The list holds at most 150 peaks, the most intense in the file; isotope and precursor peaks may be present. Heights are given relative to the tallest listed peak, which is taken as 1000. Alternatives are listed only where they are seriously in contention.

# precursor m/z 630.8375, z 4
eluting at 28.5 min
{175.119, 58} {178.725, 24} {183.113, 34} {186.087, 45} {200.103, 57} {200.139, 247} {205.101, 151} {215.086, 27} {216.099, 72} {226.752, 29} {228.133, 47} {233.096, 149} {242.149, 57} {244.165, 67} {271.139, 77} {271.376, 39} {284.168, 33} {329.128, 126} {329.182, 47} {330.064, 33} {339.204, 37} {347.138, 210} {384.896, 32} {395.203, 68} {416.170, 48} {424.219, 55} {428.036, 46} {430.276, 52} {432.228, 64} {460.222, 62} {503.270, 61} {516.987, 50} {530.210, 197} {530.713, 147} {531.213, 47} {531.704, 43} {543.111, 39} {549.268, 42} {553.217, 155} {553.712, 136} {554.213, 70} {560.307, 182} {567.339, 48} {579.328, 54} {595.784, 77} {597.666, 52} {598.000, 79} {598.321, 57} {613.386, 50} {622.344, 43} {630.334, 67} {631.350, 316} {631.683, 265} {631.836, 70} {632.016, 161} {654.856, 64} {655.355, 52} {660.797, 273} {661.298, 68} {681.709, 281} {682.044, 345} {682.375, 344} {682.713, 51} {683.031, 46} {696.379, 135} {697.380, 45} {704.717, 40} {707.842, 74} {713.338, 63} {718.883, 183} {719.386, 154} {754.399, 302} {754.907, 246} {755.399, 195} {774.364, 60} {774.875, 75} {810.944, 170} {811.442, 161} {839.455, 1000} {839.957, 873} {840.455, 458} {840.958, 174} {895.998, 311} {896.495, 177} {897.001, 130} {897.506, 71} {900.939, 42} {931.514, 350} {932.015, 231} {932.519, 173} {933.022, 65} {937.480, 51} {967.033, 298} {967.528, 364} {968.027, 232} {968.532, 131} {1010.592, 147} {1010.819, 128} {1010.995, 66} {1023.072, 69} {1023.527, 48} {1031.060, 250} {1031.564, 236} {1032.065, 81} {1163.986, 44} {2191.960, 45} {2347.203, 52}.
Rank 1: MTNIQAAIGLAQLERVDEHLAAR, 99%
PTMs: none
Matched intensity: 62%
Bond coverage: 16 of 22
Protein match: GDP-perosamine synthase (per, Q9A9H3)
Location: 232-254
Order taken from the database: M1-T2, L13-V16, L20-A22
Fragment matches: 839.455: y15^2+, 839.957: y15^2+ isotope, 840.455: y15^2+ 2nd isotope, 967.528: y18^2+ isotope, 931.514: y17^2+, 895.998: y16^2+, 754.399: y13^2+, 967.033: y18^2+, 1031.060: y19^2+, 200.139: int NI-CO, 754.907: y13^2+ isotope, 1031.564: y19^2+ isotope, 968.027: y18^2+ 2nd isotope, 932.015: y17^2+ isotope, 347.138: b3, 718.883: y12^2+, 896.495: y16^2+ isotope, 840.958: y15^2+ 3rd isotope, 932.519: y17^2+ 2nd isotope, 810.944: y14^2+, 811.442: y14^2+ isotope, 719.386: y12^2+ isotope, 205.101: a2, 233.096: b2, 696.379: y6, 968.532: y18^2+ 3rd isotope, 897.001: y16^2+ 2nd isotope, 329.128: b3-H2O, 1032.065: y19^2+ 2nd isotope, 598.000: y16^3+ isotope, 271.139: y7^3+, 216.099: int TN, 897.506: y16^2+ 3rd isotope, 933.022: y17^2+ 3rd isotope, 654.856: y11^2+, 432.228: a4, 460.222: b4, 503.270: y13^3+, 175.119: y1, 200.103: int QA, 242.149: int IQ, 655.355: y11^2+ isotope, 597.666: y16^3+, 430.276: y4, 567.339: y5, 228.133: int NI, 329.182: int TNI, 697.380: y6 isotope, 284.168: y5^2+, 215.086: b2-H2O

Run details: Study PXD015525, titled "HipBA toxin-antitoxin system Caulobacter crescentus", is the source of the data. Source species: Caulobacter vibrioides NA1000. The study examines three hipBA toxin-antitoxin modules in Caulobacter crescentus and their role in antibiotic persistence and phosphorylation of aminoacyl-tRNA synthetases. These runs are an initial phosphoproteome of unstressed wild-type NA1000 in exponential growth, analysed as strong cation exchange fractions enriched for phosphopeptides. Protease: trypsin. Acquisition details: instrument Q Exactive, fragmentation HCD.